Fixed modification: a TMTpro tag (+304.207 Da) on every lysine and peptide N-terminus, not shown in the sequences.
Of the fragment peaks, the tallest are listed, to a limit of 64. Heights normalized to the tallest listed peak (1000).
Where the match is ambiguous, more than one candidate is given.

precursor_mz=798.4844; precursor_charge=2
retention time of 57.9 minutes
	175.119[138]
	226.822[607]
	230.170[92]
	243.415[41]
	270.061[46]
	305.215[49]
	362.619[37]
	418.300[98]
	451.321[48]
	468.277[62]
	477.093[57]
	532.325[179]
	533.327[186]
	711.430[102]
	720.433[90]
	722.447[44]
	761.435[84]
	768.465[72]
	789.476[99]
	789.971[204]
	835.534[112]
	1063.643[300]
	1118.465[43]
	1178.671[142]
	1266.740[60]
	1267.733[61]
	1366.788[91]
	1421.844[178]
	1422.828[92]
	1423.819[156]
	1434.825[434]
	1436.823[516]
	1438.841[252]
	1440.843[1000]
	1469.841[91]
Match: LDVEIKDR (confidence 95%)
Formula: C58[13C]14H124N14[15N]4O21
Theoretical neutral mass: 1594.9540 Da
Precursor mass error: +0.2 ppm
Matched intensity: 33%
Bonds covered: 5 of 7
Observed mass: 1594.954 Da
Peak annotations: y6+ (1063.643); precursor-NH3++ (789.971); b2+ (533.327); y6++ (532.325); b7+ (1421.844); y7+ (1178.671); y1+ (175.119); y4+ (835.534); b7++ (711.430); precursor-H2O++ (789.476); b1+ (418.300); b4+ (761.435); cleaved tag (305.215); y3+ (722.447)

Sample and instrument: Protease used: trypsin. Instrument: Orbitrap Fusion Lumos.